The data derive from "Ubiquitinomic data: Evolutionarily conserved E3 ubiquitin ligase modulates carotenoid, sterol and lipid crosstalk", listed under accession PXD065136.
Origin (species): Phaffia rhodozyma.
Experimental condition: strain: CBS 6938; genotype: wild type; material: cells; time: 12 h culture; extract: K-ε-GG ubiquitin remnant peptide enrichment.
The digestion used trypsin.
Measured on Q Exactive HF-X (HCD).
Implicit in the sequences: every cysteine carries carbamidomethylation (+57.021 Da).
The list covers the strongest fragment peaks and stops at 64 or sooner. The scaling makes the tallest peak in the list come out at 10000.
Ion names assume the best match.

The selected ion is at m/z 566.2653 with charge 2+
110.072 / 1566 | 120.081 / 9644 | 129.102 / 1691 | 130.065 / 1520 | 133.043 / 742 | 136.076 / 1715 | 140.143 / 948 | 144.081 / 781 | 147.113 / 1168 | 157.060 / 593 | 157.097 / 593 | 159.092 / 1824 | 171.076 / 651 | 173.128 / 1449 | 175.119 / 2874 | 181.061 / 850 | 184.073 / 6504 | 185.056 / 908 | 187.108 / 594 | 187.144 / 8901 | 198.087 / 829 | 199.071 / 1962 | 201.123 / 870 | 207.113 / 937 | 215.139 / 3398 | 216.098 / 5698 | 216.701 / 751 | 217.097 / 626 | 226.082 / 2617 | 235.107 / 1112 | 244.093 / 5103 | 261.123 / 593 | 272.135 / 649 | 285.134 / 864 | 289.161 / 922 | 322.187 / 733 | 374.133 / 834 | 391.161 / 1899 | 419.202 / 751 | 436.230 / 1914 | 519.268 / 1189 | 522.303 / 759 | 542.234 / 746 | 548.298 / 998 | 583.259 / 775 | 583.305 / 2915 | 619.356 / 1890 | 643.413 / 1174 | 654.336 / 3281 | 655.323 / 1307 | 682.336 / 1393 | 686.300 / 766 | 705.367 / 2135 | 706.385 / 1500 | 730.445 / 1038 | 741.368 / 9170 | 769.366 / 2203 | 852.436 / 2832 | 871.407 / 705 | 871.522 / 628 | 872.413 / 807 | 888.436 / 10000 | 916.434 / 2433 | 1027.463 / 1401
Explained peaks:
y7: 888.436
imm F: 120.081
y6: 741.368
a2: 216.098
b2: 244.093
y5: 654.336
y1: 175.119
b2-18: 226.082
y3: 436.230
b3: 391.161
FS internal: 235.107
FS-28 internal: 207.113
y2: 289.161
b3-17: 374.133
y3-17: 419.202
y7-17: 871.407
y2-17: 272.135
FS-18 internal: 217.097
Plausible peptides:
1. NEFSAFFNR, 99%
Modifications: none; Elemental formula: C52H70N14O15; Theoretical neutral mass: 1130.5145 Da; Matched intensity: 45%; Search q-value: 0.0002; Protein match: Phosphoribosylformylglycinamidine synthase (A0A0F7SFA4)